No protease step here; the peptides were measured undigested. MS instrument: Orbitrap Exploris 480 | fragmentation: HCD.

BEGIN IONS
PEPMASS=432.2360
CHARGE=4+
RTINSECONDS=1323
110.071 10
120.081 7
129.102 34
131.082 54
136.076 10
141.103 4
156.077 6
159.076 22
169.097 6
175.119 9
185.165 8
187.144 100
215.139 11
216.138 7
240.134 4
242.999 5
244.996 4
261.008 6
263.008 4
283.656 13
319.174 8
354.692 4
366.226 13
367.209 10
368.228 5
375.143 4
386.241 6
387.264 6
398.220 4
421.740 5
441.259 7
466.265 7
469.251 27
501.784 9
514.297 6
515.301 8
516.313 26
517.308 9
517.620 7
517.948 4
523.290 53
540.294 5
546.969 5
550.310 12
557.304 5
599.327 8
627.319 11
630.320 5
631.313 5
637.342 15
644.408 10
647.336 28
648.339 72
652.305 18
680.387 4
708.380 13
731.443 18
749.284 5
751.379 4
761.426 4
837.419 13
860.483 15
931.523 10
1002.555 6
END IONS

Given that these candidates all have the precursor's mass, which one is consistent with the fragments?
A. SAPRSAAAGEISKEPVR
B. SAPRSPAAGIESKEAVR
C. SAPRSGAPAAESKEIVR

Option C, SAPRSGAPAAESKEIVR. Matched b and y ions by option: 5 for A, 7 for B and 17 for C.

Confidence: very high
Ion assignments:
175.119,y1
516.313,y4
644.408,y5
731.443,y6
366.226,y6(2+)
860.483,y7
931.523,y8
466.265,y8(2+)
1002.555,y9
501.784,y9(2+)
550.310,y10(2+)
367.209,y10(3+)
523.290,y15(3+)
546.969,y16(3+)
159.076,b2
627.319,b7
517.948,b16(3+)
421.740,y7-18(2+)
131.082,a2
599.327,a7
240.134,int(APA)
469.251,int(PRSGA)